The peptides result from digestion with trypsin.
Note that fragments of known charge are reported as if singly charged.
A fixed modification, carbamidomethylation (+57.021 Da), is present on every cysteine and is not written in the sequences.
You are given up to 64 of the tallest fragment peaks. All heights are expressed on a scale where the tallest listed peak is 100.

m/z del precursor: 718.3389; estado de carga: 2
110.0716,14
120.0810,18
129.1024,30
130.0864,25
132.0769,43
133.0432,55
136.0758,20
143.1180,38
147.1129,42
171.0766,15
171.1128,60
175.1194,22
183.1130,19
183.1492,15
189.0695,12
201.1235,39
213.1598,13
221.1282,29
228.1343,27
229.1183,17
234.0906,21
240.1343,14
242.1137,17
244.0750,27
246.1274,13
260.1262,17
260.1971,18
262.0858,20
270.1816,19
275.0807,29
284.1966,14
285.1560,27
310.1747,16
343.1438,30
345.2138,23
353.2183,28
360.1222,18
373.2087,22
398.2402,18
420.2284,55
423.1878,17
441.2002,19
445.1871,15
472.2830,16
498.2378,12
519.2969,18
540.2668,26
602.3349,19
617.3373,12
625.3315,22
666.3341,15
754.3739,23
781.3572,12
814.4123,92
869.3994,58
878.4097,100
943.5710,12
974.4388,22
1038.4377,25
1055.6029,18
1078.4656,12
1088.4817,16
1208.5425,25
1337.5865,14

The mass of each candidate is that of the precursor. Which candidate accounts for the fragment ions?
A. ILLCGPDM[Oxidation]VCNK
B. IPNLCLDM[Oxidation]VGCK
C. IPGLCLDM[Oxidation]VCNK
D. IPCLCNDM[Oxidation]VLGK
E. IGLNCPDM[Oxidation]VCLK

Answer: E
Per candidate, the matched b and y ions number 1 for A, 1 for B, 1 for C, 1 for D and 11 for E.

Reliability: secure
Peak assignments: y1-H2O+ 129.1024, y1-NH3+ 130.0864, immonium C(cam) 133.0432, a2+ 143.1180, y1+ 147.1129, b2+ 171.1128, y2+ 260.1971, b3+ 284.1966, int(GLN) 285.1560, int(PDM[Oxidation]) 360.1222, b4+ 398.2402, y3+ 420.2284, int(GLNC) 445.1871, y4+ 519.2969, y5-CH4SO+ 602.3349, y5+ 666.3341, y6+ 781.3572, y7-CH4SO+ 814.4123, y7+ 878.4097, y8-CH4SO+ 974.4388, y8+ 1038.4377, y9-CH4SO+ 1088.4817